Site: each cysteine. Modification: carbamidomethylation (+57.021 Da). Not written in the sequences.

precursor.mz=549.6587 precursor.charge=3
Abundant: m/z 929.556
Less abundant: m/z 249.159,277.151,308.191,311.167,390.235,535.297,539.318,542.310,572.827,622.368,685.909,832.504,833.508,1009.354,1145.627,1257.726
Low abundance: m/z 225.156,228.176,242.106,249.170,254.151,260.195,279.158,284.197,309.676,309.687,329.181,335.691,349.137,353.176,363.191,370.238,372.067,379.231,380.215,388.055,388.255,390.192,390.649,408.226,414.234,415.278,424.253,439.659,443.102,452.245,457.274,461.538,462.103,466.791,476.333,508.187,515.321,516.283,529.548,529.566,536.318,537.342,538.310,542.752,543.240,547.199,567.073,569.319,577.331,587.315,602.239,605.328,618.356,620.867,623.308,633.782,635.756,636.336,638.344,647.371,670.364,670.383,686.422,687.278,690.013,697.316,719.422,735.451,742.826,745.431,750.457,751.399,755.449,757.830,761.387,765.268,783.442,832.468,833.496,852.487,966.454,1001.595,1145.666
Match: LYILGSAPPLPHQLK (high, 99%)
PTMs: none
Formula: C79H127N19O19
Precursor error: -0.8 ppm
Intensity explained: 52%
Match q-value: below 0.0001
Protein: GumN superfamily protein (CCNA_03815, A0A0H3CEF6)
Observed mass: 1645.954 Da
Order taken from the database: L1-Y2, G5-S6, P11-H12, L14-K15
Peak labels: a2 249.159, y2 260.195, b2 277.151, int ILG 284.197, int LGSA 329.181, int APPL 379.231, y3 388.255, b3 390.235, int PPLPH 542.310, y11^2 572.827, y5 622.368, b6 647.371, int PPLPHQ 670.364, y13^2 685.909, y6 735.451, y7 832.504, y8 929.556, y12 1257.726

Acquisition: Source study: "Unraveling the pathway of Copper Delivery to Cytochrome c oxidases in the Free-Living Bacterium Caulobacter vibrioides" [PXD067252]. The sample comes from Caulobacter vibrioides NA1000. Conditions of this sample: strain: NA1000; material: whole cells. The enzyme used for digestion was trypsin. The measurements were made on timsTOF Pro.